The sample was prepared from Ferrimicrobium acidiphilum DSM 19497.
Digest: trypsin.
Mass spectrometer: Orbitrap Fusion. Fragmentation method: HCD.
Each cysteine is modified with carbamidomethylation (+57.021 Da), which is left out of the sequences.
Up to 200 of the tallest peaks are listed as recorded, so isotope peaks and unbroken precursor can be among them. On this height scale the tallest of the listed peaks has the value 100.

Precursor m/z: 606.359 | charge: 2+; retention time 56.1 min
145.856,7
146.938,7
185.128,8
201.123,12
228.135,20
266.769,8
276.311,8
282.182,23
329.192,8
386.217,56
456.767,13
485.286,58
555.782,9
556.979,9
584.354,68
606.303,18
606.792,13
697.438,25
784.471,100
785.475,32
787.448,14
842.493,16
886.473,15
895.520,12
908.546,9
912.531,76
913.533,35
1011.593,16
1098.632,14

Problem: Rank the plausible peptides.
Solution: {"LSVQSLVVGPGR": 0.99}

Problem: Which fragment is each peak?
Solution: y3 = 329.192; y4 = 386.217; y5 = 485.286; y6 = 584.354; y7 = 697.438; y8 = 784.471; y9 = 912.531; y9^2 = 456.767; y10 = 1011.593; y11 = 1098.632; b2 = 201.123; b3-H2O = 282.182; int. VQ = 228.135; y8 iso1 = 785.475; y9 iso1 = 913.533

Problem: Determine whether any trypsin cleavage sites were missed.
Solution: There are none.

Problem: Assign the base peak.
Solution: Ion y8 is the peak at m/z 784.471: the last 8 residues (SLVVGPGR), charge 1+.

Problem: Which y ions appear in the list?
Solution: y3, y4, y5, y6, y7, y8, y9, y10 and y11.

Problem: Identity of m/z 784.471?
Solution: m/z 784.471: y8, the last 8 residues (SLVVGPGR), charge 1+.